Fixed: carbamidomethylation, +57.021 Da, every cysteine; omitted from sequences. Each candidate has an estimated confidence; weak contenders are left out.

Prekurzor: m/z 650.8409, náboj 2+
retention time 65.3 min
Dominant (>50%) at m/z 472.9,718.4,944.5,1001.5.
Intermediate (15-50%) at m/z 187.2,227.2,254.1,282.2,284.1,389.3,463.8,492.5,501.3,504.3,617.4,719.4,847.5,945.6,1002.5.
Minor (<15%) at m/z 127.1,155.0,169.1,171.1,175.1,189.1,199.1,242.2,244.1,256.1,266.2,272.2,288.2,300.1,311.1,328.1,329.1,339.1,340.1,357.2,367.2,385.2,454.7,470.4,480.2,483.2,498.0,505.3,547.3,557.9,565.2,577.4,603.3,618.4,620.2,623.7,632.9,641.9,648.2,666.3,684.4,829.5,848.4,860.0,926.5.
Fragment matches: 175.1 is y1, 288.2 is y2, 389.3 is y3, 504.3 is y4, 617.4 is y5, 718.4 is y6, 847.5 is y7, 944.5 is y8, 472.9 is y8++, 1001.5 is y9, 501.3 is y9++, 557.9 is y10++, 187.2 is b2, 300.1 is b3, 357.2 is b4, 684.4 is b7, 829.5 is y7-H2O, 926.5 is y8-H2O, 463.8 is y8-H2O++, 492.5 is y9-H2O++, 169.1 is b2-H2O, 282.2 is b3-H2O, 339.1 is b4-H2O, 565.2 is b6-H2O, 666.3 is b7-H2O, 272.2 is a3, 641.9 is prec-H2O++, 505.3 is y4 iso1, 618.4 is y5 iso1, 719.4 is y6 iso1, 848.4 is y7 iso1, 945.6 is y8 iso1, 1002.5 is y9 iso1
Candidate: EGLGPETLDTLR - 99%
Mods: none; Molecular formula: C55H93N15O21; Calculated mass: 1299.6670 Da; Precursor mass error: +0.2 ppm; Backbone bonds with an ion: 10 of 11; Protein: FdhF/YdeP family oxidoreductase (N4G62_17885, A0ABU5LVE4); Position in protein: 32-43; Neutral mass: 1299.667 Da; Residues whose order the peaks leave open: E1-G2

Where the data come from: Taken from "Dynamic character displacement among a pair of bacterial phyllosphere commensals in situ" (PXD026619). The study's record names Rhizobium sp. Leaf68 and Sphingomonas sp. Leaf257. The proteins underwent trypsin digestion. Which instrument and fragmentation? Orbitrap Fusion and HCD. Low-resolution MS/MS; allow 0.5 m/z on fragment masses.